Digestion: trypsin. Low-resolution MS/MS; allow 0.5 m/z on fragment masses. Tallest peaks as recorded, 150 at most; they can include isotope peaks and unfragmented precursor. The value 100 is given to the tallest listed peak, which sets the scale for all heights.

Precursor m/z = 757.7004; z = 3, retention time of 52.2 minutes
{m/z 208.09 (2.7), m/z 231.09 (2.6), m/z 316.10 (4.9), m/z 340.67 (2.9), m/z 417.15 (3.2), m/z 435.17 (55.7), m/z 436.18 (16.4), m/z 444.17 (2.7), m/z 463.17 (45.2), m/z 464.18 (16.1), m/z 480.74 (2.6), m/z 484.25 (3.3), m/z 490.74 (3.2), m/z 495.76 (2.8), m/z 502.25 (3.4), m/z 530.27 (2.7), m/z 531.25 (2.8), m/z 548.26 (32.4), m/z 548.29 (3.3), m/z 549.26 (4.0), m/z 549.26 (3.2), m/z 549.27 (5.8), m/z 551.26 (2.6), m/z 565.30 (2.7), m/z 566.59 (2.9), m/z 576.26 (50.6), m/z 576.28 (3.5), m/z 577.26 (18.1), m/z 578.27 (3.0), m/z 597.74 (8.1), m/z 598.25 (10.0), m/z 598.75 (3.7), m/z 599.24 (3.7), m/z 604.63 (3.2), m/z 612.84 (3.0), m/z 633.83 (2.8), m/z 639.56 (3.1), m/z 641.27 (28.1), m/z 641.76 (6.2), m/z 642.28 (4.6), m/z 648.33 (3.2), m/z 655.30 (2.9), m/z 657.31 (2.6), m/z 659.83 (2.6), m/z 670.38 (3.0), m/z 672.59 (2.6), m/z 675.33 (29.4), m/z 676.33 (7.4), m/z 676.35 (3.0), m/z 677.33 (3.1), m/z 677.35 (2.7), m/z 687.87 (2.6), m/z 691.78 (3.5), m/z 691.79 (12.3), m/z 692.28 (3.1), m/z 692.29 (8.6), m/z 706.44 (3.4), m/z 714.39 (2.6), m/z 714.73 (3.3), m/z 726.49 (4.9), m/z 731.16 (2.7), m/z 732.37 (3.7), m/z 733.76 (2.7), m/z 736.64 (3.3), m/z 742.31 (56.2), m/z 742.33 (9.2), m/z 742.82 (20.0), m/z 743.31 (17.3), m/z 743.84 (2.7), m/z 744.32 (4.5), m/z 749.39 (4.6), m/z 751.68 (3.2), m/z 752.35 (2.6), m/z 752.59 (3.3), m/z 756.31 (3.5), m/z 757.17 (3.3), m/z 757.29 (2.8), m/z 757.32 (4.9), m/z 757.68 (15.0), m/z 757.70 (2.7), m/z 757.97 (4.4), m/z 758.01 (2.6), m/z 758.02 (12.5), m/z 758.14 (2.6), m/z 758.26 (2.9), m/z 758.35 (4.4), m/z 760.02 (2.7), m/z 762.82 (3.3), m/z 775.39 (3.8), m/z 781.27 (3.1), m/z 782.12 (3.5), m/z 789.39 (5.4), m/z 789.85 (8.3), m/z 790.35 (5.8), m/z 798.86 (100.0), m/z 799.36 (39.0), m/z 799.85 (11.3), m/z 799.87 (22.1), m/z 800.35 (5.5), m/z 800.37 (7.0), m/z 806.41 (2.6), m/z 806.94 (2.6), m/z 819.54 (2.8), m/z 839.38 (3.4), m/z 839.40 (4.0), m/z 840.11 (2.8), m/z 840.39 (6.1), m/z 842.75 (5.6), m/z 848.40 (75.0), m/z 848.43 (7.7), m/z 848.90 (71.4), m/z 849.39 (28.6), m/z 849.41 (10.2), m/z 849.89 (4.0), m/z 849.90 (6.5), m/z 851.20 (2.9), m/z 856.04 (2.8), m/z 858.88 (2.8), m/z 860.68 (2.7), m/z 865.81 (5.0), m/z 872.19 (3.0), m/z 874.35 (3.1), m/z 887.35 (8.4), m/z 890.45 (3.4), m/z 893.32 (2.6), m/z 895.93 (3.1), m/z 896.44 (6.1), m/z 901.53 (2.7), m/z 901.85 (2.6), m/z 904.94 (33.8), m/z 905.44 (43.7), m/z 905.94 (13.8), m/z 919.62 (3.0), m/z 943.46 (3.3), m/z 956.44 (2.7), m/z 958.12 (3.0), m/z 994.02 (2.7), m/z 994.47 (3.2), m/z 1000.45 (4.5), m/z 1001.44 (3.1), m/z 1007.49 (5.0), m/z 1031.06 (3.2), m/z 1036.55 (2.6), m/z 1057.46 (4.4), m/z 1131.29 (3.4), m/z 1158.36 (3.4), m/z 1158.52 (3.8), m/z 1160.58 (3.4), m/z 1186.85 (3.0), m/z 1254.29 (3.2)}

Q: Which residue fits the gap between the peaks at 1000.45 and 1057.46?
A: The two peaks differ by 57.01; this matches glycine (G), residue mass 57.02.

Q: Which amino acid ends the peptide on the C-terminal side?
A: That is arginine (R).

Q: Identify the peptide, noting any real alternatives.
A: (-17.03)-QFGFIVLTTSHGIMDHEEAR (0.99)

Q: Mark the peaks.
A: 316.10 is b_3 | 463.17 is b_4 | 464.18 is b_4 M+1 | 548.26 is a_5 | 576.26 is b_5 | 597.74 is y_10^2+ | 641.27 is y_5 or y_11^2+ | 675.33 is b_6 | 676.33 is b_6 M+1 | 691.79 is y_12^2+ | 742.31 is y_13^2+ | 789.85 is y_14-H2O^2+ | 798.86 is y_14^2+ | 848.40 is y_15^2+ | 887.35 is y_7 | 905.44 is y_16^2+ | 1000.45 is y_8 | 1001.44 is y_8 M+1 | 1057.46 is y_9

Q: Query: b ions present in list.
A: b3, b4, b5 and b6.

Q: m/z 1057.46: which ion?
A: At m/z 1057.46: y_9, corresponding to the last 9 residues (GIMDHEEAR), charge 1+.

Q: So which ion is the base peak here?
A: The peak at m/z 798.86 comes from y_14^2+, that is, the last 14 residues (LTTSHGIMDHEEAR), charge 2+.

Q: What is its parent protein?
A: 40S small subunit ribosomal protein uS8 (A0A7L5NWM3), residues 98 to 117.